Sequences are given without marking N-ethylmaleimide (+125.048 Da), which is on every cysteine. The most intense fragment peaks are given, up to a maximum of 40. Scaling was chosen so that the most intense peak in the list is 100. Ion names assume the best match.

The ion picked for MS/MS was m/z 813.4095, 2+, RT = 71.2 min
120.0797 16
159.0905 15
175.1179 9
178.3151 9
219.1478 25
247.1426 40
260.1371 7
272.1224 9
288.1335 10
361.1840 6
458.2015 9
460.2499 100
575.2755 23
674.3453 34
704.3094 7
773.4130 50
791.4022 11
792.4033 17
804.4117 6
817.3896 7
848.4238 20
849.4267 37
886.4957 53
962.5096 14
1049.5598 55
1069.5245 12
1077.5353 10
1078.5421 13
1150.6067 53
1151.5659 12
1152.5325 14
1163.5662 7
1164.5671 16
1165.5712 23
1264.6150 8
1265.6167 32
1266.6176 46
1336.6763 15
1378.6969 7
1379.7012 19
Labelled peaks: 460.2499 (y4), 1049.5598 (y9), 886.4957 (y8), 1150.6067 (y10), 773.4130 (y7), 674.3453 (y6), 575.2755 (y5), 159.0905 (imm(W)), 1336.6763 (y11), 288.1335 (TW internal), 272.1224 (b3-H2O), 175.1179 (y1), 458.2015 (b4-H2O), 260.1371 (TW-CO internal), 804.4117 (p-H2O²⁺)
Top hit: TSTWTYLVVDPSTR
Estimated probability: 99%
Molecular formula: C73H112N18O24
Calculated mass: 1624.8097 Da
Precursor mass error: -3.2 ppm
Explained intensity: 51%
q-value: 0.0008
Protein match: Putative Metallo-beta-lactamase domain protein (FGENESH: predicted gene_4.51, A0A0K3C9J1)
Organism: Rhodotorula toruloides
Likely co-fragmented peptide: VFITSDLGPNYLER, charge 2, m/z 812.42; its peaks: 247.1426 (b2), 791.4022 (y6), 848.4238 (y7), 1163.5662 (y10), 1264.6150 (y11)

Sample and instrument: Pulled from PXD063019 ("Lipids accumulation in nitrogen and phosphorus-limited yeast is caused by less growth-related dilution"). The study's record names Yarrowia lipolytica and Rhodotorula toruloides. The sample: strain: IFO0880; material: cells; method: label-free data-dependent acquisition, Orbitrap Fusion Lumos. enzyme=trypsin. Fragmentation was done with HCD.